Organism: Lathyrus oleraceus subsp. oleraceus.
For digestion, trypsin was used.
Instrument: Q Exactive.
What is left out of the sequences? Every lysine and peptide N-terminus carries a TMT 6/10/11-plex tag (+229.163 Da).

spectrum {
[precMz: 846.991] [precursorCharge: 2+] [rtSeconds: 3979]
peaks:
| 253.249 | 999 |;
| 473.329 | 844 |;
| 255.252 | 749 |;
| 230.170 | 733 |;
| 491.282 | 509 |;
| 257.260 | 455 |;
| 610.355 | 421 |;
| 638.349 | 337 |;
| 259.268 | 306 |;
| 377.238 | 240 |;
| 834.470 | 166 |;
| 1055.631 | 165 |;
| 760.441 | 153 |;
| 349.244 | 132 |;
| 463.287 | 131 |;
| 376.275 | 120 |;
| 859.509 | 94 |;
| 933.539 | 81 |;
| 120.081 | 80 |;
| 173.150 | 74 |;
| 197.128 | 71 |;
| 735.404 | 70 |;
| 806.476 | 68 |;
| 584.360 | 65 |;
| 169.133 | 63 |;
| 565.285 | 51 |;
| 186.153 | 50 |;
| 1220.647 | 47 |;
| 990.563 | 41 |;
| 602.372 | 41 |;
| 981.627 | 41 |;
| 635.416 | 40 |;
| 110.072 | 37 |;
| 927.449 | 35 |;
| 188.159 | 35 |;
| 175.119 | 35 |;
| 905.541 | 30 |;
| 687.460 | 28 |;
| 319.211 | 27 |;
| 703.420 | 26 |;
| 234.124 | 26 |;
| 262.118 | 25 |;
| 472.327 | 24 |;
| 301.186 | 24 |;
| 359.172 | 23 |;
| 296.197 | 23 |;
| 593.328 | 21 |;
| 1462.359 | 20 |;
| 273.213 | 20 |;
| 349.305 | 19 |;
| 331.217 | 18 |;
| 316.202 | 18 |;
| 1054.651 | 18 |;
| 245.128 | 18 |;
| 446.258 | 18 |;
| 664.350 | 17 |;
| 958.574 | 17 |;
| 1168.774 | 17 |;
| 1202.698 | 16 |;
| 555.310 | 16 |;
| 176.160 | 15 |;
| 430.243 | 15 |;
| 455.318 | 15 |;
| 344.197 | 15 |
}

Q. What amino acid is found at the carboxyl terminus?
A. Lysine, K.

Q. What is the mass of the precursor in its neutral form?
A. It comes to 1691.967 Da, via (m/z − 1.00728) × 2.

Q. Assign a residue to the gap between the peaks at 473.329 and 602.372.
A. Gap 129.043: glutamate (E), residue mass 129.043.

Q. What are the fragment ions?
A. 376.275 y1+, 473.329 y2+, 602.372 y3+, 703.420 y4+, 760.441 y5+, 859.509 y6+, 958.574 y7+, 1055.631 y8+, 1202.698 y9+, 377.238 b1+, 491.282 b2+, 638.349 b3+, 735.404 b4+, 834.470 b5+, 933.539 b6+, 990.563 b7+, 1220.647 b9+, 455.318 y2-H2O+, 584.360 y3-H2O+, 349.244 a1+, 463.287 a2+, 610.355 a3+, 806.476 a5+, 905.541 a6+, 169.133 int. PV-CO, 197.128 int. PV, 234.124 int. NF-CO, 245.128 int. FP, 262.118 int. NF, 296.197 int. PVV, 344.197 int. FPV, 359.172 int. NFP, 120.081 imm F, 230.170 tag ion

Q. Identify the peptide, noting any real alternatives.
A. FNFPVVGTEPK [secure, 99%]

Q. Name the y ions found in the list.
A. y1, y2, y3, y4, y5, y6, y7, y8 and y9.

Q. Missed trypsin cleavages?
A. Missed cleavages: none.

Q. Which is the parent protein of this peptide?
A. Spermatogenesis-associated protein 20-like TRX domain-containing protein (KIW84_031038, A0A9D4XUR5, Pisum sativum), residues 517 to 527.

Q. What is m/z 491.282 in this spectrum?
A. Identity of m/z 491.282: b2+ - the first 2 residues (FN), charge 1+.